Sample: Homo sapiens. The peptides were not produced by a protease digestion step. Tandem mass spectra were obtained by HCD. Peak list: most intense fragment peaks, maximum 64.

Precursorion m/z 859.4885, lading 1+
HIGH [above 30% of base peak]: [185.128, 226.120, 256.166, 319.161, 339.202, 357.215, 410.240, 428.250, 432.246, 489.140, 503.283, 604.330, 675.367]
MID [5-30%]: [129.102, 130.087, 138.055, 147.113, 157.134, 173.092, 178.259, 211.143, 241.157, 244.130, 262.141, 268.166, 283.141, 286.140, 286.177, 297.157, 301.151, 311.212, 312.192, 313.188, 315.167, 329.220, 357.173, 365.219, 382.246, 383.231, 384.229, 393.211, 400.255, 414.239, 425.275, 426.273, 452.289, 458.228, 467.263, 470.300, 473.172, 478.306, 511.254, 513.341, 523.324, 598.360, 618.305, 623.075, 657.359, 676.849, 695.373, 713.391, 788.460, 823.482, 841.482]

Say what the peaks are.
147.113,y1 +K
262.141,y2 +D
319.161,y3 +G
432.246,y4 +L
503.283,y5 +A
604.330,y6 +T
675.367,y7 +A
185.128,b2 +AL
256.166,b3 +A
357.215,b4 +T
428.250,b5 +A
598.360,b7 +LG
713.391,b8 +D
129.102,y1-H2O
244.130,y2-H2O
301.151,y3-H2O
414.239,y4-H2O
657.359,y7-H2O
339.202,b4-H2O
410.240,b5-H2O
523.324,b6-H2O
695.373,b8-H2O
157.134,a2
329.220,a4
400.255,a5
841.482,p-H2O
173.092,internal-AT
268.166,internal-LAT-H2O
286.140,internal-LGD
286.177,internal-LAT

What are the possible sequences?
ALATALGDK (0.99)

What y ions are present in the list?
y1, y2, y3, y4, y5, y6 and y7.

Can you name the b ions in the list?
b2, b3, b4, b5, b7 and b8.

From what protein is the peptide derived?
Lamin-B1 (LMNB1, P20700), residues 148 to 156.